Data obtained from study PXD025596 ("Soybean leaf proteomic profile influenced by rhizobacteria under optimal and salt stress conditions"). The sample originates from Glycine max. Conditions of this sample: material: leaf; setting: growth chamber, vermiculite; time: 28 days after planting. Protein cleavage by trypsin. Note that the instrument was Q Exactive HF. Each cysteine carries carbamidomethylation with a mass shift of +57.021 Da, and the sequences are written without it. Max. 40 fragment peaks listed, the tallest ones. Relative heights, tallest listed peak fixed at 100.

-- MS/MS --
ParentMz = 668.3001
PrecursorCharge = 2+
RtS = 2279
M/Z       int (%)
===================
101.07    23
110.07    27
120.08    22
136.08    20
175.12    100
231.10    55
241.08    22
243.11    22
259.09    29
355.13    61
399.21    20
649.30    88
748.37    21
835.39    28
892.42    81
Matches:
1. EENAGSVSYSHR - secure
Elemental formula: C54H82N18O22
Precursor error: +0.4 ppm
Backbone bonds with an ion: 7 of 11
Observed mass: 1334.586 Da
Peaks accounted for: 110.07 [H immonium], 136.08 [Y immonium], 175.12 [y1], 231.10 [a2], 241.08 [b2-H2O], 243.11 [internal-NAG], 259.09 [b2], 355.13 [b3-H2O], 399.21 [y3], 649.30 [y5], 748.37 [y6], 835.39 [y7], 892.42 [y8]